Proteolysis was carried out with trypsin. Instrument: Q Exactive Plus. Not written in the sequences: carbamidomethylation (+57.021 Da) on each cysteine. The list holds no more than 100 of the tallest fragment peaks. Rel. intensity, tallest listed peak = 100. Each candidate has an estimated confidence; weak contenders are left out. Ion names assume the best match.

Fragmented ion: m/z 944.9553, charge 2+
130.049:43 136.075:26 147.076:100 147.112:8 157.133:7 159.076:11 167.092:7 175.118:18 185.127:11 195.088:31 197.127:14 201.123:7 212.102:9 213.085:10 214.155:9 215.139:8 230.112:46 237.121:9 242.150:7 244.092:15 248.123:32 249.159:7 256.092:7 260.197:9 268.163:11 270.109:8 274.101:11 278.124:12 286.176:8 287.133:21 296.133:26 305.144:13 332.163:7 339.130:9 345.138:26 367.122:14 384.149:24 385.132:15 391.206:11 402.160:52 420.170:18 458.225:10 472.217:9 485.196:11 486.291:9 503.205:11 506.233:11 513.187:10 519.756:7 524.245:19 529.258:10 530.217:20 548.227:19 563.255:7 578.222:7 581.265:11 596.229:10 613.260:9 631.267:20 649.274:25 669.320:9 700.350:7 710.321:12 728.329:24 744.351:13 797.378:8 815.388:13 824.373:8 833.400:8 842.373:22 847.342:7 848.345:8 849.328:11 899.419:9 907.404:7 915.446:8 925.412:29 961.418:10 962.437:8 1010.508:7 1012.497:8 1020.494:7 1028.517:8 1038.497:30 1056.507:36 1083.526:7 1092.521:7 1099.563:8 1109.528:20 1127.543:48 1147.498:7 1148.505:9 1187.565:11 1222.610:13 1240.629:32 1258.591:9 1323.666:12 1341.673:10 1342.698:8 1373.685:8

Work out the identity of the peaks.
130.049 -> y(1)-NH3, 147.076 -> y(1), 157.133 -> internal IA-CO, 159.076 -> internal GT, 167.092 -> a(2), 185.127 -> internal IA, 195.088 -> b(2), 197.127 -> internal TI-H2O, 215.139 -> internal TI, 230.112 -> y(2)-H2O, 244.092 -> internal QD, 248.123 -> y(2), 256.092 -> internal DGT-H2O, 268.163 -> internal TIA-H2O, 274.101 -> internal DGT, 278.124 -> b(3)-H2O, 286.176 -> internal TIA, 287.133 -> y(3)-H2O, 296.133 -> b(3), 305.144 -> y(3), 345.138 -> internal TQD, 391.206 -> b(4)-H2O, 402.160 -> y(4)-H2O, 420.170 -> y(4), 458.225 -> internal LTQD, 472.217 -> b(9)++, 506.233 -> b(5)-H2O, 519.756 -> b(10)-H2O++, 524.245 -> b(5), 530.217 -> y(5)-H2O, 548.227 -> y(5), 563.255 -> b(6)-H2O, 581.265 -> b(6), 631.267 -> y(6)-H2O, 649.274 -> y(6), 710.321 -> b(7)-H2O, 728.329 -> b(7), 744.351 -> y(7)-H2O, 815.388 -> y(8)-H2O, 824.373 -> b(8)-H2O, 833.400 -> y(8), 842.373 -> b(8), 925.412 -> b(9)-H2O, 1028.517 -> a(10), 1038.497 -> b(10)-H2O, 1056.507 -> b(10), 1109.528 -> b(11)-H2O, 1127.543 -> b(11), 1222.610 -> b(12)-H2O, 1240.629 -> b(12), 1323.666 -> b(13)-H2O, 1341.673 -> b(13)

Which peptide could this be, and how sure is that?
GHTIDGFNTIALTQDGTQ
Confidence: 99%